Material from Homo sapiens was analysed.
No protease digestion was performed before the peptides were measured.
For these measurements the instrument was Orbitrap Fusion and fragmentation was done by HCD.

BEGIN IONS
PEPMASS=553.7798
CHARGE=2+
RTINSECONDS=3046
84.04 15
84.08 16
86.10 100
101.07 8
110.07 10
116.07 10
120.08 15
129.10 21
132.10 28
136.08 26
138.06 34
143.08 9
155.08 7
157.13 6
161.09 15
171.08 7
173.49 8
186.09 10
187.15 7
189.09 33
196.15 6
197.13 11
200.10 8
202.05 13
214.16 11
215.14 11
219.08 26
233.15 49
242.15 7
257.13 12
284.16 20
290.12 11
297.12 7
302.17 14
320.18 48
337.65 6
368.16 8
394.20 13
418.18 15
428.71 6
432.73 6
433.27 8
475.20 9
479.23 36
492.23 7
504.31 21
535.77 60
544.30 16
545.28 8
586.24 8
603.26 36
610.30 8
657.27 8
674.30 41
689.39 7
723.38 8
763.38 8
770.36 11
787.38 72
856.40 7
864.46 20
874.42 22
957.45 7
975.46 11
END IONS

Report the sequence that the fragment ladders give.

Precursor m/z 553.7798, charge 2+, neutral mass 1105.545 Da.

For the y series, read from the C-terminus and start from water plus a proton (19.018):
y1 132.10: +113.08 = L/I
y2 233.15: +101.05 = T
y3 320.18: +87.03 = S
y4 433.27: +113.09 = L/I
y5 504.31: +71.04 = A
y7 689.39: +185.08 = perhaps A + N, or G + Q (order unknown)
From: last y ion; to: whole peptide (MH+); difference: 417.16 = residues not identified by this step

Reading from the N-terminal end, the b series starts at a proton (1.007):
b2 219.08: +218.07 = perhaps A + M(+15.99), or M + S (order unknown)
b3 290.12: +71.04 = A
b4 418.18: +128.06 = Q
b5 475.20: +57.02 = G
b6 603.26: +128.06 = Q
b7 674.30: +71.04 = A
b8 787.38: +113.08 = L/I
b9 874.42: +87.04 = S
b10 975.46: +101.04 = T
From the final b ion to the full peptide (MH+, water subtracted): 113.08 = L/I

Combined: <gap 218.07>AQGQALSTL. These steps give only the mass of each gap. Read L as L or I.

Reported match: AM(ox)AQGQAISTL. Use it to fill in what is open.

- AM(ox): calculated 218.073, observed 218.07
Its calculated mass is 1105.544 Da, and the precursor gives 1105.545.

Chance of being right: 99%
Fragment matches: Imm-Q-NH3 84.04; Imm-L/I 86.10; Imm-Q 101.07; y1+ 132.10; b2-CH4SO+ 155.08; int. ST-CO 161.09; int. ST-H2O 171.08; int. QG 186.09; int. ST 189.09; int. AQ 200.10; y2-H2O+ 215.14; b2+ 219.08; y2+ 233.15; int. AQG 257.13; b3+ 290.12; y3-H2O+ 302.17; y3+ 320.18; b4+ 418.18; y4+ 433.27; b5+ 475.20; y5+ 504.31; b6-NH3+ 586.24; b6+ 603.26; b7-CH4SO+ 610.30; b7-NH3+ 657.27; b7+ 674.30; y7+ 689.39; b8-CH4SO+ 723.38; b8-NH3+ 770.36; b8+ 787.38; b9-H2O+ 856.40; b9+ 874.42; b10-H2O+ 957.45; b10+ 975.46